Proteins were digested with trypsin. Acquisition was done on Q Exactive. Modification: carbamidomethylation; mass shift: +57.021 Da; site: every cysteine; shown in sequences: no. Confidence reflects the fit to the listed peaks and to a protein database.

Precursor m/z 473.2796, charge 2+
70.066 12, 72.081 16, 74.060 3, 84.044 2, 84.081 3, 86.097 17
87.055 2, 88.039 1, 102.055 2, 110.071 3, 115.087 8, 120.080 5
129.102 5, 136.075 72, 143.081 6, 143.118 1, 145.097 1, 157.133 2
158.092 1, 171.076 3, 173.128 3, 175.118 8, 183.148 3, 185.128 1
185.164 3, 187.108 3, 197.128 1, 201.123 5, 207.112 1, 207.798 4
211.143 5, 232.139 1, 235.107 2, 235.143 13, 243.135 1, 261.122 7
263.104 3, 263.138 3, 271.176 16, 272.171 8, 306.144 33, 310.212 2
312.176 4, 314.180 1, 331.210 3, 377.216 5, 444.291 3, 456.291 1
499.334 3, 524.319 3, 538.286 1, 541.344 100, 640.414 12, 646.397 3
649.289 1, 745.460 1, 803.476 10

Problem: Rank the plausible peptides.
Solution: AAYVPLVGR (0.99)

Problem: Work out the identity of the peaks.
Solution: imm. P 70.066; imm. V 72.081; imm. L/I 86.097; a2 115.087; imm. Y 136.075; b2 143.081; y1-NH3 158.092; y1 175.118; int(PL-CO) 183.148; int(VP) 197.128; int(AY-CO) 207.112; int(PL) 211.143; y2 232.139; int(AY) 235.107; int(YV-CO) 235.143; int(YV) 263.138; y5^2 271.176; b3 306.144; int(VPL) 310.212; y3-NH3 314.180; y3 331.210; y4 444.291; y5-NH3 524.319; y5 541.344; y6 640.414; y7 803.476